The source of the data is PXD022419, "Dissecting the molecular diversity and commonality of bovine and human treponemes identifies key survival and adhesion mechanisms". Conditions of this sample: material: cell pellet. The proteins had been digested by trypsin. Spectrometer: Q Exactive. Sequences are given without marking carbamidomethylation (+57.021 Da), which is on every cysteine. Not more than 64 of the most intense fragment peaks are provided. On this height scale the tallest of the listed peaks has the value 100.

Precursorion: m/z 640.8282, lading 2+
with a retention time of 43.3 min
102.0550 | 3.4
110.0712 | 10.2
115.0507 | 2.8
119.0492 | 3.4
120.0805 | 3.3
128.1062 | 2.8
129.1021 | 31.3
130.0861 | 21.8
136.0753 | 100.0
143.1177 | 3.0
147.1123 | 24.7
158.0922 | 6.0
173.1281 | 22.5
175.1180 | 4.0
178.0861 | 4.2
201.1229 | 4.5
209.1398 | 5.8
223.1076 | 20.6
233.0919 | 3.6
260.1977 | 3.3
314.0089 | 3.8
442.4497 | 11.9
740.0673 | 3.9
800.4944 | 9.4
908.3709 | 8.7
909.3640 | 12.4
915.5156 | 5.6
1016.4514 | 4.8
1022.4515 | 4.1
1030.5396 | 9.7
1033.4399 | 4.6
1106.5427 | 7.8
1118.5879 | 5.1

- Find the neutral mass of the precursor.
  1279.642 Da, found by subtracting 1.00728 from the m/z and multiplying the difference by 2.

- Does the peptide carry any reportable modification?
  Nope.

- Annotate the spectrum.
  y1 +K 147.1123, y2 +L 260.1977, y7 800.4944, y8 +D 915.5156, y9 +D 1030.5396, b8 908.3709, y1-H2O 129.1021, y1-NH3 130.0861, b2-H2O 233.0919, a2 223.1076, Imm-Y 136.0753

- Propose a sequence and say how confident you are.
  * YSDDGVRDILK | very high, 99%